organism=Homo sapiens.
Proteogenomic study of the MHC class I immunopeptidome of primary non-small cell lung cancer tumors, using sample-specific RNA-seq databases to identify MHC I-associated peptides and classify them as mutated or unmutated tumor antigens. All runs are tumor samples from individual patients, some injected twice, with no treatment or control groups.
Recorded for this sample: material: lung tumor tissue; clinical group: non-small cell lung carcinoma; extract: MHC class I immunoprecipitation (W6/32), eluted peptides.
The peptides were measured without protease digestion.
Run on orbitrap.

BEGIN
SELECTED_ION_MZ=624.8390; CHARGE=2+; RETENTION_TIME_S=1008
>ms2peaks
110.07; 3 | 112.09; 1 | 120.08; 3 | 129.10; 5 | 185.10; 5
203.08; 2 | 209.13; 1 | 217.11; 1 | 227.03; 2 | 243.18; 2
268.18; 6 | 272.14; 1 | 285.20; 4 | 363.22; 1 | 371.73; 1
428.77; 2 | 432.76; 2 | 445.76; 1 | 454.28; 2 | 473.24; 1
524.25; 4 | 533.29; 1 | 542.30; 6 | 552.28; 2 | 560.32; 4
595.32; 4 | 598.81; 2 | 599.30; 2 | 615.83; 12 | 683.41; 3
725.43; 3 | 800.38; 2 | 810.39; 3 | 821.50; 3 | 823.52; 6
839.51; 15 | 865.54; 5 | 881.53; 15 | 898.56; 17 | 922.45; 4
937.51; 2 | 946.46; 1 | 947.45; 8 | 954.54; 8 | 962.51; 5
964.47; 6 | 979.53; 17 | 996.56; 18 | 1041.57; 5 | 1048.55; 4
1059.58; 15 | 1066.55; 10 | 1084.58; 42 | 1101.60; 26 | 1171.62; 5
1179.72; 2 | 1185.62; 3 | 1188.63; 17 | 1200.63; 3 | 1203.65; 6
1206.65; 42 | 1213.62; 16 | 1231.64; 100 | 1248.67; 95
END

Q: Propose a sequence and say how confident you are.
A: KRHFRRDSF - confident, 99%

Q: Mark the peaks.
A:
524.25,y4
964.47,y7
285.20,b2
725.43,b5
363.22,b5++
881.53,b6
996.56,b7
542.30,b8++
810.39,y6-NH3
946.46,y7-H2O
947.45,y7-NH3
552.28,y8-NH3++
268.18,b2-NH3
432.76,b6-NH3++
979.53,b7-NH3
533.29,b8-H2O++
615.83,prec-H2O++
1248.67,prec
110.07,Imm-H
112.09,Imm-R-NH3
120.08,Imm-F

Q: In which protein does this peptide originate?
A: Matrin-3 (MATR3, P43243), residues 181 to 189.

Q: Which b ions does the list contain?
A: b2, b5, b6, b7 and b8.

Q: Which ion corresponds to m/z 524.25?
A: m/z 524.25 = y4; the last 4 residues (RDSF), charge 1+.